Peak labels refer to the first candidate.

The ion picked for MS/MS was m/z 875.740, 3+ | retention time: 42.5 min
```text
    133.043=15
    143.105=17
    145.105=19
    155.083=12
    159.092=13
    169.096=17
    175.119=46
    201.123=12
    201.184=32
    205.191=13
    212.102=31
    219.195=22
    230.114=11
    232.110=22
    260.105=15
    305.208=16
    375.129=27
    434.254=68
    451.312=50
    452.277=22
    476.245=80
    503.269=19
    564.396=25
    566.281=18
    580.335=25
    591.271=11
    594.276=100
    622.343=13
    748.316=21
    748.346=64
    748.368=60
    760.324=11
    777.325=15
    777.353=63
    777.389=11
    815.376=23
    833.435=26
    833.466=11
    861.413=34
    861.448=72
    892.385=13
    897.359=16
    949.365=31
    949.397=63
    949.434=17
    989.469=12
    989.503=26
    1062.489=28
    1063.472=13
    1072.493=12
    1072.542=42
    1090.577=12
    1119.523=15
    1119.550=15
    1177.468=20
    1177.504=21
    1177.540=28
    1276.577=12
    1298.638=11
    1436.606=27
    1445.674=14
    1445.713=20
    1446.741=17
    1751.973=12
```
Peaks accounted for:
175.119,y1+ +R
476.245,y4+ +ATE
591.271,y5+ +D
777.353,y6+ +W
892.385,y7+ +D
949.397,y8+ +G
1062.489,y9+ +L
1177.504,y10+ +D
1276.577,y11+ +V
1436.606,y12+ +C(cam)
434.254,b1+ +(itraq8)-E
594.276,b2+ +C(cam)
748.368,b4+ +PG
861.448,b5+ +I
989.503,b6+ +Q
230.114,y4-NH3++
760.324,y6-NH3+
1072.542,b7-H2O+
566.281,a2+
155.083,int(PG)
201.123,int(TV)
232.110,int(VC(cam)-CO)
260.105,int(VC(cam))
375.129,int(C(cam)VD)
133.043,C(cam) immonium
159.092,W immonium
ID: (itraq8)-EC(cam)PGIQTVC(cam)VDLGDWDATER (confidence 99%)
Molecular formula: C103[13C]7H173N30[15N]O39S2 | Theoretical neutral mass: 2624.2154 Da | Matched intensity: 53% | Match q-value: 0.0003 | Order taken from the database: P3-G4, T7-V8, A17-E19

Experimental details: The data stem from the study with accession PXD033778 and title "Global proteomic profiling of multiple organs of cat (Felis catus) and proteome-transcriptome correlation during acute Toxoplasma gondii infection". Sample source (organism): Felis catus. Sample conditions: time: 7 days post-infection. The peptides come from proteins digested with trypsin. Instrument used: TripleTOF 5600.